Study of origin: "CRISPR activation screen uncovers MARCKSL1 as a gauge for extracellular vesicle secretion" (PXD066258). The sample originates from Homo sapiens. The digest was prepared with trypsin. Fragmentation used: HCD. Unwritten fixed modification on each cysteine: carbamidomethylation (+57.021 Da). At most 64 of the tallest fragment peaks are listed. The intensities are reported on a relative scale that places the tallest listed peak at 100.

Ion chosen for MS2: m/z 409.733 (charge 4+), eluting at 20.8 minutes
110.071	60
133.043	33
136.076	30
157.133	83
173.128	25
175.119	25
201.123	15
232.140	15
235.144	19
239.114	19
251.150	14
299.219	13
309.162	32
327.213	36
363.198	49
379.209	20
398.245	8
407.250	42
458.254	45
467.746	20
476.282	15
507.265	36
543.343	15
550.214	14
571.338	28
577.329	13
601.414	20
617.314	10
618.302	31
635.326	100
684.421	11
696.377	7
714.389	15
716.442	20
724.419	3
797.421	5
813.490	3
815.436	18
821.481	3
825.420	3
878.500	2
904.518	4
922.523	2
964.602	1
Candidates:
1) RAVMLLHTHTITSR (confidence 0.99)
Modified residues: none | Elemental formula: C70H122N24O19S | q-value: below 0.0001 | From protein: Stalled ribosome sensor GCN1 (GCN1, Q92616) | Protein positions: 949-962 | Order not fixed by the main ion series: R1-V3, T12-S13
Peaks accounted for:
y1	175.119
y3	363.198
y4	476.282
y5	577.329
y6	714.389
y7	815.436
b3	327.213
b4	458.254
b5	571.338
b6	684.421
b7	821.481
b8	922.523
y6-H2O	696.377
y7-H2O	797.421
y8-H2O²⁺	467.746
b8-H2O	904.518
a3	299.219
a5	543.343
imm. H	110.071